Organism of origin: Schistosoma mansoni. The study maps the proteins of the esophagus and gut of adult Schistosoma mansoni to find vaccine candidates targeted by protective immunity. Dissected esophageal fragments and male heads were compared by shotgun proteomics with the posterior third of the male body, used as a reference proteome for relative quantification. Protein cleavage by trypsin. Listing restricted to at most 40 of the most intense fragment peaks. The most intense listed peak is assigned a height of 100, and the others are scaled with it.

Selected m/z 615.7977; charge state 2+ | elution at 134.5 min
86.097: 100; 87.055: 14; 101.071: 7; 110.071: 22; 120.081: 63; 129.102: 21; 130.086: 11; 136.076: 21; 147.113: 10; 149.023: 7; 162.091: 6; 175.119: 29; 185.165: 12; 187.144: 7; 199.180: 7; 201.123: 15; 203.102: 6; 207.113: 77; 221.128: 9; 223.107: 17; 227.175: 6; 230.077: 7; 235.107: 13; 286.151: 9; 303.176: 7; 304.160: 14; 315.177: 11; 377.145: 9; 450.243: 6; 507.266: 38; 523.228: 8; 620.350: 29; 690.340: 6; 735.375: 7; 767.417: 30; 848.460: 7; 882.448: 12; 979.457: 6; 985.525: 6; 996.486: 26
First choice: SFNDFLGFGAR
Confidence in the match: very high
Share of listed intensity explained: 66%; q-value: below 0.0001; Order taken from the database: S1-F2, G9-A10
Fragment assignments:
86.097: 100 immonium L/I; 87.055: 14 immonium N; 101.071: 7 ?; 110.071: 22 ?; 120.081: 63 immonium F; 129.102: 21 ?; 130.086: 11 ?; 136.076: 21 ?; 147.113: 10 ?; 149.023: 7 ?; 162.091: 6 ?; 175.119: 29 y1; 185.165: 12 ?; 187.144: 7 ?; 199.180: 7 ?; 201.123: 15 ?; 203.102: 6 ?; 207.113: 77 a2; 221.128: 9 ?; 223.107: 17 ?; 227.175: 6 ?; 230.077: 7 internal ND; 235.107: 13 b2; 286.151: 9 y3-NH3; 303.176: 7 y3; 304.160: 14 ?; 315.177: 11 ?; 377.145: 9 internal FND; 450.243: 6 y4; 507.266: 38 y5; 523.228: 8 ?; 620.350: 29 y6; 690.340: 6 ?; 735.375: 7 ?; 767.417: 30 y7; 848.460: 7 ?; 882.448: 12 y8; 979.457: 6 y9-NH3; 985.525: 6 ?; 996.486: 26 y9